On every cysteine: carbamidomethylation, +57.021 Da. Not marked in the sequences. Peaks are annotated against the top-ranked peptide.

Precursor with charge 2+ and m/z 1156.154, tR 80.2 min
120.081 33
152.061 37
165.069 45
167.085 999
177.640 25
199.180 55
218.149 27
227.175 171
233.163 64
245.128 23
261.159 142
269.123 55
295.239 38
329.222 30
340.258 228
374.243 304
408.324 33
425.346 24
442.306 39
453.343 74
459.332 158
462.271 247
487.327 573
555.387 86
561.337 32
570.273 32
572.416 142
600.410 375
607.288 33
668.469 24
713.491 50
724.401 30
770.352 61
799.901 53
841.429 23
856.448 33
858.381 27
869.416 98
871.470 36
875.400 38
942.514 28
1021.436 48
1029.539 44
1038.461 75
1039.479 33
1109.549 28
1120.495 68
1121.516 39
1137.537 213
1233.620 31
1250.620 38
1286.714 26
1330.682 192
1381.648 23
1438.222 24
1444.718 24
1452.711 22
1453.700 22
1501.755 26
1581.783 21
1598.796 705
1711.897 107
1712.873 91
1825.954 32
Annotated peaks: 120.081 F immonium | 199.180 a2 | 218.149 y2 | 227.175 b2 | 233.163 internal-IF-CO | 245.128 internal-PF | 261.159 internal-IF | 269.123 internal-PGN | 340.258 b3 | 374.243 internal-LIF | 459.332 a4 | 462.271 y4 | 487.327 b4 | 561.337 y5 | 572.416 a5 | 600.410 b5 | 607.288 internal-PGFSAF | 713.491 b6 | 724.401 y6 | 799.901 y15^2+ | 856.448 y16^2+ | 871.470 y7 | 942.514 y8 | 1029.539 y9 | 1233.620 y11 | 1330.682 y12 | 1444.718 y13 | 1501.755 y14 | 1581.783 y15-NH3 | 1598.796 y15 | 1711.897 y16
First choice: LLIFIIPGNPGFSAFYVPFAK - 0.90
Molecular formula: C118H171N23O25
Calculated mass: 2310.2816 Da
Bond coverage: 16 of 20
From protein: Lipid droplet-associated hydrolase (LDAH, Q9H6V9)
Protein positions: 45-65
Taxon: Homo sapiens
Residues the ladder does not order: G11-F12, P18-F19, A20-K21

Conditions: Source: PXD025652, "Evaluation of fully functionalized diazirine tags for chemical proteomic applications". The sample was taken from Homo sapiens. The digesting enzyme was trypsin. The instrument was Orbitrap Fusion Lumos, and the fragmentation method was HCD.